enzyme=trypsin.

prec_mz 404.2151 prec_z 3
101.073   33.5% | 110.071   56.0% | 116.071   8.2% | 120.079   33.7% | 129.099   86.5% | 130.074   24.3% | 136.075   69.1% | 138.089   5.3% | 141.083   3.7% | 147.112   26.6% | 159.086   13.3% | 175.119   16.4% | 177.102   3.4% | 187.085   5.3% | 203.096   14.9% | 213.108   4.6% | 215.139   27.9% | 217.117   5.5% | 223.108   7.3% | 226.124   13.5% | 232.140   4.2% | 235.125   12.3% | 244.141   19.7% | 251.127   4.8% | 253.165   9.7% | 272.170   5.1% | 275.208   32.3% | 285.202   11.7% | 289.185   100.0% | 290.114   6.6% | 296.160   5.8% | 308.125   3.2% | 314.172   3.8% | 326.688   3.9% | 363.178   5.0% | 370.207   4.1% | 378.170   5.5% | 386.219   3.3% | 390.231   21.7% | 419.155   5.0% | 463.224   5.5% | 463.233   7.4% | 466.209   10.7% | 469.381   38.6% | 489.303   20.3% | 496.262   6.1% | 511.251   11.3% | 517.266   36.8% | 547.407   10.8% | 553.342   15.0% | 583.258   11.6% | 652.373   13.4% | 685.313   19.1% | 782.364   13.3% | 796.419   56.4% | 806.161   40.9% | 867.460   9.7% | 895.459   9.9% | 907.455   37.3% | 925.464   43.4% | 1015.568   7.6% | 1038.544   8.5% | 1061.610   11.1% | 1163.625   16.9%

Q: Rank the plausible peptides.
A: TAIEGSYVDKK (prob. 0.99)

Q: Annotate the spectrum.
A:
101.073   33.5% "none" | 110.071   56.0% "none" | 116.071   8.2% "none" | 120.079   33.7% "none" | 129.099   86.5% "none" | 130.074   24.3% "none" | 136.075   69.1% "imm. Y" | 138.089   5.3% "none" | 141.083   3.7% "none" | 147.112   26.6% "y1" | 159.086   13.3% "none" | 175.119   16.4% "none" | 177.102   3.4% "none" | 187.085   5.3% "none" | 203.096   14.9% "none" | 213.108   4.6% "none" | 215.139   27.9% "none" | 217.117   5.5% "none" | 223.108   7.3% "none" | 226.124   13.5% "none" | 232.140   4.2% "none" | 235.125   12.3% "none" | 244.141   19.7% "none" | 251.127   4.8% "none" | 253.165   9.7% "none" | 272.170   5.1% "none" | 275.208   32.3% "y2" | 285.202   11.7% "none" | 289.185   100.0% "none" | 290.114   6.6% "int. GSY-H2O" | 296.160   5.8% "int. AIE-H2O" | 308.125   3.2% "int. GSY" | 314.172   3.8% "int. AIE" | 326.688   3.9% "y5++" | 363.178   5.0% "none" | 370.207   4.1% "y6++" | 378.170   5.5% "none" | 386.219   3.3% "none" | 390.231   21.7% "y3" | 419.155   5.0% "none" | 463.224   5.5% "none" | 463.233   7.4% "y8++" | 466.209   10.7% "none" | 469.381   38.6% "none" | 489.303   20.3% "y4" | 496.262   6.1% "none" | 511.251   11.3% "none" | 517.266   36.8% "none" | 547.407   10.8% "none" | 553.342   15.0% "none" | 583.258   11.6% "none" | 652.373   13.4% "y5" | 685.313   19.1% "none" | 782.364   13.3% "none" | 796.419   56.4% "y7" | 806.161   40.9% "none" | 867.460   9.7% "none" | 895.459   9.9% "none" | 907.455   37.3% "y8-H2O" | 925.464   43.4% "y8" | 1015.568   7.6% "none" | 1038.544   8.5% "y9" | 1061.610   11.1% "none" | 1163.625   16.9% "none"

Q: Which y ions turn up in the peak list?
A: y1, y2, y3, y4, y5, y6, y7, y8 and y9.

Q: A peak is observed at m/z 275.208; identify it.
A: m/z 275.208 is y2: the last 2 residues (KK), charge 1+.

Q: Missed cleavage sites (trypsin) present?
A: 1 missed, following K10.